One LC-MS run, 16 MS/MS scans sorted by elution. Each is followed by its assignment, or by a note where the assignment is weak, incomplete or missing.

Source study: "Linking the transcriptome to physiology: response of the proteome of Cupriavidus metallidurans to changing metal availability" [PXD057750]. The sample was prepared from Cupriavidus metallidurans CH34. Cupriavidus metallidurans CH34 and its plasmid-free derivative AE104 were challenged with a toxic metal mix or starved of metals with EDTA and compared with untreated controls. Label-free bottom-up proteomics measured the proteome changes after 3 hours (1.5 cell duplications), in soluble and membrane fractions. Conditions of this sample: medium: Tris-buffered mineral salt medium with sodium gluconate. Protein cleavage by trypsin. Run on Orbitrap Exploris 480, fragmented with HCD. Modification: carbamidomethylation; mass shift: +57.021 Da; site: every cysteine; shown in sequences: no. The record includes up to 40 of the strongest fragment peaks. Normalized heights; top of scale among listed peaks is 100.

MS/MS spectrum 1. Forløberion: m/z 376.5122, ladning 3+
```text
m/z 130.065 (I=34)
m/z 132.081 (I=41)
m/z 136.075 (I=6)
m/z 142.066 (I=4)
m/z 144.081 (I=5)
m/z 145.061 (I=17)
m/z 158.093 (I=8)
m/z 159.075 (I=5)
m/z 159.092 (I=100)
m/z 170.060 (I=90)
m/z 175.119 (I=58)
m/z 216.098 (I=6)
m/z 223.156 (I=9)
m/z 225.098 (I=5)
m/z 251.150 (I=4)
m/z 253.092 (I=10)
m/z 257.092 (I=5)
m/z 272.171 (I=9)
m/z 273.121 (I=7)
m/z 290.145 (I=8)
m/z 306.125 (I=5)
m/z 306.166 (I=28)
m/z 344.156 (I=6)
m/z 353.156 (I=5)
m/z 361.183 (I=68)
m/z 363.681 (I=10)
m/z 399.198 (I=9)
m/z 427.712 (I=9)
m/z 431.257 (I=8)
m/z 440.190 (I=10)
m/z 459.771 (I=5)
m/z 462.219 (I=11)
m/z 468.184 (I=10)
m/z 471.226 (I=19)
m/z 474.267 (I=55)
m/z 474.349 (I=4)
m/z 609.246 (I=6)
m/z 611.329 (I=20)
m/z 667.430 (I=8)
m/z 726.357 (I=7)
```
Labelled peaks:
175.119 y1
290.145 y2
361.183 y3
474.267 y4
611.329 y5
306.166 y5 2+
726.357 y6
363.681 y6 2+
399.198 y7 2+
427.712 y8 2+
471.226 y9 2+
158.093 y1-NH3
273.121 y2-NH3
344.156 y3-NH3
462.219 y9-H2O 2+
145.061 int. SG
216.098 int. SGA
223.156 int. HI-CO
225.098 int. DH-CO
251.150 int. HI
253.092 int. DH
159.092 imm. W
Candidate: WSGADHIADR
Conf.: secure

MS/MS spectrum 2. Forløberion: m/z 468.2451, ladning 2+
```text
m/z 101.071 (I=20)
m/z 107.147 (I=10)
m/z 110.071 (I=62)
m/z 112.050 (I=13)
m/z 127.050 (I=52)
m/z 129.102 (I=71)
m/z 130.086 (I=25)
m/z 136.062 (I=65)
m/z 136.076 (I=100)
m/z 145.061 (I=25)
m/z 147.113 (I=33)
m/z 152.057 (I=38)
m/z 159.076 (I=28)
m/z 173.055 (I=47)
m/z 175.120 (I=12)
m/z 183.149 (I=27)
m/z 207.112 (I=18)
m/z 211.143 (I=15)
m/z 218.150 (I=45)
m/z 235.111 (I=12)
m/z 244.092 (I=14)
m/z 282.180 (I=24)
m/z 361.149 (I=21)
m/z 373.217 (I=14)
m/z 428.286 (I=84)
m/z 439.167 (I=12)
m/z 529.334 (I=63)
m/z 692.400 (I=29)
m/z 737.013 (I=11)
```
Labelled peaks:
147.113 y1
218.150 y2
428.286 y4
529.334 y5
692.400 y6
173.055 b2
244.092 b3
129.102 y1-H2O
130.086 y1-NH3
373.217 y7-H2O 2+
145.061 a2
183.149 int. PL-CO
211.143 int. PL
282.180 int. PLA
136.076 imm. Y
Candidate: GDAYTPLAK
Conf.: secure

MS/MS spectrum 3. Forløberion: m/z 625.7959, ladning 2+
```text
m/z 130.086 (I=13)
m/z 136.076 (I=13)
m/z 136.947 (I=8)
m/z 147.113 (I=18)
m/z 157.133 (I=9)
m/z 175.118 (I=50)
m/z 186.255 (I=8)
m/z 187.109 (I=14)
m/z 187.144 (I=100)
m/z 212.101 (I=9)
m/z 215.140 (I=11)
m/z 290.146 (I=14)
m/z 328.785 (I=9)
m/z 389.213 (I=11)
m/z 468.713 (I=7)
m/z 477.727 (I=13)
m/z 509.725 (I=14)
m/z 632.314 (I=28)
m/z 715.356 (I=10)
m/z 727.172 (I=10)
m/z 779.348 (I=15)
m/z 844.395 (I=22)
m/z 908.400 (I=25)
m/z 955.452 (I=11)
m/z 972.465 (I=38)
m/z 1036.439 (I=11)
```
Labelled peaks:
175.118 y1
290.146 y2
389.213 y3
632.314 y5
779.348 y6
908.400 y7
1036.439 y8
215.140 b2
844.395 y7-CH4SO
509.725 y8-H2O 2+
187.144 a2
Candidate: TLQEM[Oxidation]GWVDR
Conf.: secure

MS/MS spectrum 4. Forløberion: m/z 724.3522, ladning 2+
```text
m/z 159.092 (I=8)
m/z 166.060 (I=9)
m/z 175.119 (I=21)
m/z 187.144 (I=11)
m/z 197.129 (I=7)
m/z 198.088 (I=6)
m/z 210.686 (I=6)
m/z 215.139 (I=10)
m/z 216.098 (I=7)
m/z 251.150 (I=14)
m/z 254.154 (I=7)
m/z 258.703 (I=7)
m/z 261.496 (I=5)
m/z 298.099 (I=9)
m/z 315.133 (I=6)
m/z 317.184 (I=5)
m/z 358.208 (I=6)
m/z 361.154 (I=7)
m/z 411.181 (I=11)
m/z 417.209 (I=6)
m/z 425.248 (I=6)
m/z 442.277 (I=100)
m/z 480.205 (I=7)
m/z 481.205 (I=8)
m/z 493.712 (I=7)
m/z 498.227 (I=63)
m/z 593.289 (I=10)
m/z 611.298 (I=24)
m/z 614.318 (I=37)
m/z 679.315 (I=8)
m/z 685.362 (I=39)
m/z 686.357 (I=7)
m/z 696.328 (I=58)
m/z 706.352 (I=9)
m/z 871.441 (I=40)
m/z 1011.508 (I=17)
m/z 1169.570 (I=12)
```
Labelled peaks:
175.119 y1
442.277 y4
685.362 y7
871.441 y8
215.139 b2
425.248 y4-NH3
1169.570 y12-CH4SO
197.129 b2-H2O
187.144 a2
198.088 int. GTG-H2O
216.098 int. GTG
159.092 imm. W
Candidate: LTGTGM[Oxidation]WAGDPVAR
Conf.: probable

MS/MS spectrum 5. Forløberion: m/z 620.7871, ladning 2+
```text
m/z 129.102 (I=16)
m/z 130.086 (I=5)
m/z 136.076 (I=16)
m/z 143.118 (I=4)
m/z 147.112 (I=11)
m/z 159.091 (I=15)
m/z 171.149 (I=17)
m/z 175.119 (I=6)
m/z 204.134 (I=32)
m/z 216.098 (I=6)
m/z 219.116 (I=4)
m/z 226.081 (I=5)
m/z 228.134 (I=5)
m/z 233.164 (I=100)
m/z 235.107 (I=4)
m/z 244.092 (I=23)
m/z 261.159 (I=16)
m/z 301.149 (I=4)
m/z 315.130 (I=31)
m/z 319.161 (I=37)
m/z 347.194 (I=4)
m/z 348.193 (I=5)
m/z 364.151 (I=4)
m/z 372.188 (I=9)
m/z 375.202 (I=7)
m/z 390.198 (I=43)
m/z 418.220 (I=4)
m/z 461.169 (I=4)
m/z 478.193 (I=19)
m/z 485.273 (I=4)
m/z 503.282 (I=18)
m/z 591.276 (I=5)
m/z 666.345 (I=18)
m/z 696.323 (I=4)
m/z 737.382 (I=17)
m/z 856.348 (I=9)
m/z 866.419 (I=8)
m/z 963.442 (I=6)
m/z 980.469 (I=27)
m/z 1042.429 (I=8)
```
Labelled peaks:
147.112 y1
347.194 y3
696.323 y6
856.348 y7
1042.429 y8
129.102 y1-H2O
130.086 y1-NH3
171.149 a2
136.076 imm. Y
159.091 imm. W
Candidate: VVWCDYAAEK
Conf.: secure

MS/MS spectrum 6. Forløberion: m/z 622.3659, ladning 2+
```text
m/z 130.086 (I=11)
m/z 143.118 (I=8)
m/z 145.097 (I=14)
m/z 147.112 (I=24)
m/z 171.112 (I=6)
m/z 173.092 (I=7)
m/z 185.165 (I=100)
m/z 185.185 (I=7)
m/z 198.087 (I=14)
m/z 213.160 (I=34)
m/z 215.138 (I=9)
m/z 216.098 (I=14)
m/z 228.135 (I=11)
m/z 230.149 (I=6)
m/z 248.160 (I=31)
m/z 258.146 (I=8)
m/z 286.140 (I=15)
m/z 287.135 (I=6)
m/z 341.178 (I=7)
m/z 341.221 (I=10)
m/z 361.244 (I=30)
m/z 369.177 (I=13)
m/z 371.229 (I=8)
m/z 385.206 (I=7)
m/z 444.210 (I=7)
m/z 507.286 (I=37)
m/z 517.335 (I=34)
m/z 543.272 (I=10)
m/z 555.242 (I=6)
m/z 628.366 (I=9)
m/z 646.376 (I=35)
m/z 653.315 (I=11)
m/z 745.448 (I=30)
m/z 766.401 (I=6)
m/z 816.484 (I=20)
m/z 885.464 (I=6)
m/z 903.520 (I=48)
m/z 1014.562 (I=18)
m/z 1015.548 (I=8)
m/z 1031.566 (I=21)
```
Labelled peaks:
147.112 y1
248.160 y2
361.244 y3
517.335 y5
646.376 y6
745.448 y7
816.484 y8
903.520 y9
1031.566 y10
213.160 b2
341.221 b3
130.086 y1-NH3
230.149 y2-H2O
628.366 y6-H2O
1014.562 y10-NH3
507.286 y10-H2O 2+
766.401 b8-H2O
185.165 a2
143.118 int. AV-CO
171.112 int. AV
198.087 int. QS-H2O
215.138 int. IT
216.098 int. QS
228.135 int. VQ
258.146 int. SAV
286.140 int. VEG
287.135 int. QSA
371.229 int. GVIT
385.206 int. VEGV
Candidate: LVQSAVEGVITK
Conf.: secure

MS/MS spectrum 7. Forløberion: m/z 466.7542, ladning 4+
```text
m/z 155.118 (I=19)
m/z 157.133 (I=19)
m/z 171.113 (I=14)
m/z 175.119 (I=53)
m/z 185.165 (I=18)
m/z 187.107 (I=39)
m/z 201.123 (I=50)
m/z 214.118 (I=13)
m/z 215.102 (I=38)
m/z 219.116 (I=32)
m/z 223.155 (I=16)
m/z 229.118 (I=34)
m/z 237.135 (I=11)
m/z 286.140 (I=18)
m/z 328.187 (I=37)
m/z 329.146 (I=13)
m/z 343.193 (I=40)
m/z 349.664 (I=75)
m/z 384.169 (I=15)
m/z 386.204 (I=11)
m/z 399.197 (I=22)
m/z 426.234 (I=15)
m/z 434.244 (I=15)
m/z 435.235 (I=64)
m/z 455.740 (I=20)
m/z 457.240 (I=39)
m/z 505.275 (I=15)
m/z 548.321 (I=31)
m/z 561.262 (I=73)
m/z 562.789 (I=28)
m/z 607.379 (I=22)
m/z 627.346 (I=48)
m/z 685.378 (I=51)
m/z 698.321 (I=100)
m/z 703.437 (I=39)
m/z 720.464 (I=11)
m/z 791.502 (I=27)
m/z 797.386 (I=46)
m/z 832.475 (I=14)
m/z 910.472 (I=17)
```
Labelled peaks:
175.119 y1
561.262 y5
698.321 y6
349.664 y6 2+
797.386 y7
399.197 y7 2+
910.472 y8
455.740 y8 2+
505.275 y9 2+
562.789 y10 2+
386.204 b3
457.240 b4
627.346 b6
171.113 int. LG
187.107 int. DV-CO
201.123 int. ID-CO
215.102 int. DV
229.118 int. ID
237.135 int. VH
286.140 int. GID
328.187 int. IDV
329.146 int. QEA
Candidate: KQEALGIDVLVHGEAER
Conf.: secure
Probably mixed in: AAAILYAIK [z=2] - b3 214.118, y5 607.379, y6 720.464, y7 791.502

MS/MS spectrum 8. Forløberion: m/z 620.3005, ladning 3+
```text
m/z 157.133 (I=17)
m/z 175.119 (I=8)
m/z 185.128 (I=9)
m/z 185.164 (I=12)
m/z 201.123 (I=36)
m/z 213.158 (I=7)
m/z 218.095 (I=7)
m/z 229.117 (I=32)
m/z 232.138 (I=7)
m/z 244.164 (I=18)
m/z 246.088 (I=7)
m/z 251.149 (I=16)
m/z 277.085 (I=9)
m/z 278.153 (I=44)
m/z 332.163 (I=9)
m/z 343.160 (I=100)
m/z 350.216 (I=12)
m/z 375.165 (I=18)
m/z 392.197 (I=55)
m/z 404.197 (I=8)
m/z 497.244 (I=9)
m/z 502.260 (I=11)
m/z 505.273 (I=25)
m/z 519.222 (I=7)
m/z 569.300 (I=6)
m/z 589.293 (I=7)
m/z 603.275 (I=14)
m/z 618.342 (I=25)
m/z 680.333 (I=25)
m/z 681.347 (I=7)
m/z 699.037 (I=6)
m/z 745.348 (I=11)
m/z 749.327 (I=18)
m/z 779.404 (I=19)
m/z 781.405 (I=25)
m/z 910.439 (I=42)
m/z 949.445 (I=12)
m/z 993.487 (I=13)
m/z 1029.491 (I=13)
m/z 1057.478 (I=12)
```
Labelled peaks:
244.164 y2
404.197 y3
519.222 y4
749.327 y6
375.165 y6 2+
949.445 y8
251.149 b2
350.216 b3
680.333 b6
779.404 b7
910.439 b8
993.487 b9-H2O
497.244 b9-H2O 2+
332.163 int. VMT
343.160 int. DQV
Candidate: HLVSDQVMTVMVDCPK
Conf.: secure

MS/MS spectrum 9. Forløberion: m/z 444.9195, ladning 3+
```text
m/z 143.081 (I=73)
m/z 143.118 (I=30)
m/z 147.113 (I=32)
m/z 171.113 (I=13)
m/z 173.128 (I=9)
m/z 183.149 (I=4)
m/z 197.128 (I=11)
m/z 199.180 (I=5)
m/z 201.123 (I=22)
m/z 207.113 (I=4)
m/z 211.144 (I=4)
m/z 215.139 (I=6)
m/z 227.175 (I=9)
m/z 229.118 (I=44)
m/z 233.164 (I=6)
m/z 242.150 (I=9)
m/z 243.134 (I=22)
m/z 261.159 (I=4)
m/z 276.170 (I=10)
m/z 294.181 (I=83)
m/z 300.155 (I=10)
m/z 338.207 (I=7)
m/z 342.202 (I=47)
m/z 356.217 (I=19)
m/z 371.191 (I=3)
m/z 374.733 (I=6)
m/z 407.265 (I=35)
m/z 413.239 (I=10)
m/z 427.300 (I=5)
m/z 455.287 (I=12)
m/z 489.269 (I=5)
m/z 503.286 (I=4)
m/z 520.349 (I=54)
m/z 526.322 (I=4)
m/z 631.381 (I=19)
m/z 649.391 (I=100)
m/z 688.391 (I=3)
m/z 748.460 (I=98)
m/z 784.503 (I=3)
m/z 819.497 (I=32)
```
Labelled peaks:
147.113 y1
784.503 y7
Candidate: QWSFTLRPGLK
Conf.: uncertain
Probably mixed in: AAVELLFK [z=2] - b2 143.081, b3 242.150, y2 294.181, b4 371.191, y3 407.265, y4 520.349, y5 649.391, y6 748.460, y7 819.497

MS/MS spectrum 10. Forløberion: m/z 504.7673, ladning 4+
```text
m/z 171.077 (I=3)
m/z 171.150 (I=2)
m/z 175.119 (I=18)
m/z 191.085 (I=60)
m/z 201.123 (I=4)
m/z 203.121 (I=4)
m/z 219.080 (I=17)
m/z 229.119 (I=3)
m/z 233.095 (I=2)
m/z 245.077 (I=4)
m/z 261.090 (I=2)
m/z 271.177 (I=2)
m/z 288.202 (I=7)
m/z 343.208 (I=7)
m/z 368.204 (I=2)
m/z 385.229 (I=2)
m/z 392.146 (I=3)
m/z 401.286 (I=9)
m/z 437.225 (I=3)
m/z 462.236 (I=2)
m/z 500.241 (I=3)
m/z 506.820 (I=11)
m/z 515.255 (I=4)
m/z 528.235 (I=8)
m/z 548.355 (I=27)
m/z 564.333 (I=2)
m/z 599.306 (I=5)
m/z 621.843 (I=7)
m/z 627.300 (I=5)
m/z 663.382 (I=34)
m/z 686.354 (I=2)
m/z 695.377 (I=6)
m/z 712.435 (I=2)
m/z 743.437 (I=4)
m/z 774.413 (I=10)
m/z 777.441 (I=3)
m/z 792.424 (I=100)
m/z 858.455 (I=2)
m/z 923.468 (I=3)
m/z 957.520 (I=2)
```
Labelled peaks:
175.119 y1
743.437 y7
506.820 y9 2+
564.333 y10 2+
621.843 y11 2+
695.377 y12 2+
368.204 b4
528.235 b5
627.300 b6
500.241 a5
599.306 a6
Candidate: RPGGCVFDDIRPLVTGTR
Conf.: probable
Probably mixed in: SMEDFLIR [z=2] - b2 219.080, y2 288.202, y3 401.286, y4 548.355, y5 663.382, y6 792.424, y7 923.468

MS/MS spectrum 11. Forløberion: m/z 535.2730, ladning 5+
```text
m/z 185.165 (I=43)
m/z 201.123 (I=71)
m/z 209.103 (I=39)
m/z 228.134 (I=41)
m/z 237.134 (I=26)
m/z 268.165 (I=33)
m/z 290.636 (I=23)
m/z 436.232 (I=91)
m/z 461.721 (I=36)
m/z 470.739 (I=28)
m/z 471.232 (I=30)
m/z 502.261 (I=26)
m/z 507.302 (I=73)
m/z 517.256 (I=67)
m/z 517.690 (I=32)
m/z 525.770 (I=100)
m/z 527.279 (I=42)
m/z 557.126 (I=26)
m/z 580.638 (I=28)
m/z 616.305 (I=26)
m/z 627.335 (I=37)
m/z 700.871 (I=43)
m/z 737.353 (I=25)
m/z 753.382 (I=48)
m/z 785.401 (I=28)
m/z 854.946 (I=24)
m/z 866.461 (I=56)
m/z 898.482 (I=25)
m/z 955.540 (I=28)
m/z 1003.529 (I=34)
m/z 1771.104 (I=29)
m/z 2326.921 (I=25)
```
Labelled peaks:
517.256 y5
753.382 y7
866.461 y8
1003.529 y9
502.261 y9 2+
627.335 y11 2+
700.871 y12 2+
201.123 b2
Candidate: TVINTGTDGGQEVFHLHIHVMGGPR
Conf.: probable

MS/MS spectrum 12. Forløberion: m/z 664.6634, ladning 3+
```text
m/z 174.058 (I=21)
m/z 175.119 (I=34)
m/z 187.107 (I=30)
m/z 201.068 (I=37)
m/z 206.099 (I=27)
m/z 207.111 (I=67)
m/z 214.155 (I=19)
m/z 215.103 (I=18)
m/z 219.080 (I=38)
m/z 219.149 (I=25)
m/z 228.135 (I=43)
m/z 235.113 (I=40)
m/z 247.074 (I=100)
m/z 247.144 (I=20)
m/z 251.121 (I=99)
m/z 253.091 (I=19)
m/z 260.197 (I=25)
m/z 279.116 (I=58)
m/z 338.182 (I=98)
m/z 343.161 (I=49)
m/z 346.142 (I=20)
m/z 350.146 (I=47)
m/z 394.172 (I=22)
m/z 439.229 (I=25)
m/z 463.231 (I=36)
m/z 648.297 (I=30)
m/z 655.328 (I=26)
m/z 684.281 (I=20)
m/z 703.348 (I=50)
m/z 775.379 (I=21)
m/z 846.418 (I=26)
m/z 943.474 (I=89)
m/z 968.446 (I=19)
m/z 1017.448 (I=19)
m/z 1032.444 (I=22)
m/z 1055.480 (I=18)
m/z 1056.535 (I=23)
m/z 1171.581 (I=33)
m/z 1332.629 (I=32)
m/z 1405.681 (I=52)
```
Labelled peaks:
260.197 y2
775.379 y7
846.418 y8
943.474 y9
1171.581 y11
1405.681 y13
703.348 y13 2+
247.074 b2
346.142 b3
463.231 y9-H2O 2+
219.080 a2
343.161 int. DVQ
350.146 int. PHD
Candidate: MDVQIPHDLPAAEADEIK
Conf.: probable

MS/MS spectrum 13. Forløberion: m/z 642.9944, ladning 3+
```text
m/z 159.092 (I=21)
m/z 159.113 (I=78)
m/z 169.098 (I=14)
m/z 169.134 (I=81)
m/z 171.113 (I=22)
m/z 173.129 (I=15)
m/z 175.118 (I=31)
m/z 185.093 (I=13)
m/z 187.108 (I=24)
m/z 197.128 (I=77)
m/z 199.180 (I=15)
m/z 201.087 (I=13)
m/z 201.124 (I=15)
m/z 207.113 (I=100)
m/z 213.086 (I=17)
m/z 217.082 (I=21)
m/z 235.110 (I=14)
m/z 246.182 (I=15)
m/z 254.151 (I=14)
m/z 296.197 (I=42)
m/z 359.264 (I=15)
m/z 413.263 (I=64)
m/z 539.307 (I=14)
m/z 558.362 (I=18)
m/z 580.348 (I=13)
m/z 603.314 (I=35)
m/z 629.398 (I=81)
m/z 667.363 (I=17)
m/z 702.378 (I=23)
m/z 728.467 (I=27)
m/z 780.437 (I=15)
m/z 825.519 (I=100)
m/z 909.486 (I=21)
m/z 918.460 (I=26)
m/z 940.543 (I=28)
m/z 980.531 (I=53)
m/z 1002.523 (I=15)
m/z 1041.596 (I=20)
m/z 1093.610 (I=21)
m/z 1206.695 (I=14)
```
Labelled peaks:
175.118 y1
539.307 y4
667.363 y5
780.437 y6
909.486 y7
980.531 y8
1093.610 y9
1206.695 y10
235.110 b2
207.113 a2
Candidate: SFDNDAALIAELQQHVR
Conf.: secure

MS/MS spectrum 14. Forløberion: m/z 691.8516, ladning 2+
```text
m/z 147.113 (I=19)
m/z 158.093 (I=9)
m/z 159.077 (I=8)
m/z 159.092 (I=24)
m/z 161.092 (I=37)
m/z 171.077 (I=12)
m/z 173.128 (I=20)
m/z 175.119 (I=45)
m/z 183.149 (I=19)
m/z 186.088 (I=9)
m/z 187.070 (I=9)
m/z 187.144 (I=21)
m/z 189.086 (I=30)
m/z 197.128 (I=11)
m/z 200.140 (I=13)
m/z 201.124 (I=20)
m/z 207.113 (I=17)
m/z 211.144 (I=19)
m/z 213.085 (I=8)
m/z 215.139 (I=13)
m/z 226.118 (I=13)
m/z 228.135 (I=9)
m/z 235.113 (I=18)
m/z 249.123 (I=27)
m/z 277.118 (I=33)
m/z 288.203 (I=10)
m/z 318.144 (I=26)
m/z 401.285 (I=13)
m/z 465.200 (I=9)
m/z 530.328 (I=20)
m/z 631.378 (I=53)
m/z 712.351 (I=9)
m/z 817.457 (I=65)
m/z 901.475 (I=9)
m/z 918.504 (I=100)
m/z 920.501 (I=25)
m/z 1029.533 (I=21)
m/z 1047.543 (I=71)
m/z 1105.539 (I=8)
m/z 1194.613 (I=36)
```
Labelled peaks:
175.119 y1
288.203 y2
401.285 y3
530.328 y4
631.378 y5
817.457 y6
918.504 y7
1047.543 y8
1194.613 y9
189.086 b2
465.200 b4
158.093 y1-NH3
901.475 y7-NH3
1029.533 y8-H2O
171.077 b2-H2O
318.144 b3-H2O
161.092 a2
249.123 int. FE-CO
277.118 int. FE
159.092 imm. W
Candidate: TSFETWTEIIR
Conf.: secure

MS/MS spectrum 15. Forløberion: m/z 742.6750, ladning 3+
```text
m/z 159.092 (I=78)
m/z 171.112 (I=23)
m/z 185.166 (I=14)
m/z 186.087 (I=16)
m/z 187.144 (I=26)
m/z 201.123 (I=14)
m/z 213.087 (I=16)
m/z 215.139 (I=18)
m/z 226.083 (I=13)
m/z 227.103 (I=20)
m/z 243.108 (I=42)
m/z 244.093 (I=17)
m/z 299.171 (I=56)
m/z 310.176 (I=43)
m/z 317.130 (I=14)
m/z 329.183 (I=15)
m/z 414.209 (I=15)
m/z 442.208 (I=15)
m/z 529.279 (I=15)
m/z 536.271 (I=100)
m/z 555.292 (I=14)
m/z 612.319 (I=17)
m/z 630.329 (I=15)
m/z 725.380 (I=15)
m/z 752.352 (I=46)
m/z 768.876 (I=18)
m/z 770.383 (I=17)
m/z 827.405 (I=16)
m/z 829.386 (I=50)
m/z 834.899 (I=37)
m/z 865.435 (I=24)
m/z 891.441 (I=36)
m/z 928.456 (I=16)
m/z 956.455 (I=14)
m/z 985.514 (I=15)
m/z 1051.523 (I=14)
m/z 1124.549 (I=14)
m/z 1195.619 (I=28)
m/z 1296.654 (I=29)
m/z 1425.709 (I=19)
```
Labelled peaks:
310.176 y2
536.271 y4
752.352 y6
865.435 y7
442.208 b4
555.292 b5
770.383 b7
956.455 b8
171.112 a2
329.183 int. ISQ
159.092 imm. W
Candidate: TPGWISQWEEM[Oxidation]ITDPEYK
Conf.: probable

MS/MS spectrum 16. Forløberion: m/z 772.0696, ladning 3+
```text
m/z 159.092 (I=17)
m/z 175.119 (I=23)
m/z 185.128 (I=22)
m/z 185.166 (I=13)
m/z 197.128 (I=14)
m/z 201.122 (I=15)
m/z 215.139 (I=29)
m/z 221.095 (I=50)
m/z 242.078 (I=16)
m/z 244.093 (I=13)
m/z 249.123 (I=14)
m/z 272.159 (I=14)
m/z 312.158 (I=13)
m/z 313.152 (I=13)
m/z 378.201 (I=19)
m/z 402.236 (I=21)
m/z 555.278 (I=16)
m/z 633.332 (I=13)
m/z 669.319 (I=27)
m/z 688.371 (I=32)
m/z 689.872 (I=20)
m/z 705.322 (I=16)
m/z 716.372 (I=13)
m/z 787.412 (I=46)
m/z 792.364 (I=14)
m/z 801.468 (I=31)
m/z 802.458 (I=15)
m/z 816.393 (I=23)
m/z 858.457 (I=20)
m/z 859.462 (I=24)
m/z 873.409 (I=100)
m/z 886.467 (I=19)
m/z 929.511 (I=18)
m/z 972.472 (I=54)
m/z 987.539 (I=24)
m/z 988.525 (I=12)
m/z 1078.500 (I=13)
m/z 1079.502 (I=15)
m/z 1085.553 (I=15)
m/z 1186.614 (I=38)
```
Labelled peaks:
175.119 y1
716.372 y7
787.412 y8
886.467 y9
688.371 b6
801.468 b7
929.511 b8
Candidate: [Gln->pyro-Glu]-QVIHNLLQNAQDAVAENVAAGR
Conf.: probable